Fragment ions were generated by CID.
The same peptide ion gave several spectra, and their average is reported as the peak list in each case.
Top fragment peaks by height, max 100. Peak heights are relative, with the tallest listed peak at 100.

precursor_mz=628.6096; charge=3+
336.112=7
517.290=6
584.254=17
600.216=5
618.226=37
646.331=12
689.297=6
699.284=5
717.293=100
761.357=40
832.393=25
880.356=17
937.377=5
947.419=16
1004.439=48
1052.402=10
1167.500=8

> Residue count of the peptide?
Residue count: 17.

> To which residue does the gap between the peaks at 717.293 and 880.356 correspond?
The match is tyrosine (Y): gap 163.063, residue mass 163.063.

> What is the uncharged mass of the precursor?
In daltons, 1882.807, from (m/z − 1.00728) × 3.

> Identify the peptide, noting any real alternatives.
KDGDSDVYGDADEQLEK
Match probability: 0.99

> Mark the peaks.
717.293 → b7
1004.439 → y9
761.357 → y6
618.226 → b6
832.393 → y7
584.254 → y10 2+
880.356 → b8
947.419 → y8
646.331 → y5
1052.402 → b10
1167.500 → y10
336.112 → int YGD
517.290 → y4
689.297 → a7
699.284 → b7-H2O
937.377 → b9
600.216 → b6-H2O

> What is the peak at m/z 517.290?
The ion at m/z 517.290 is y4, corresponding to the last 4 residues (QLEK), charge 1+.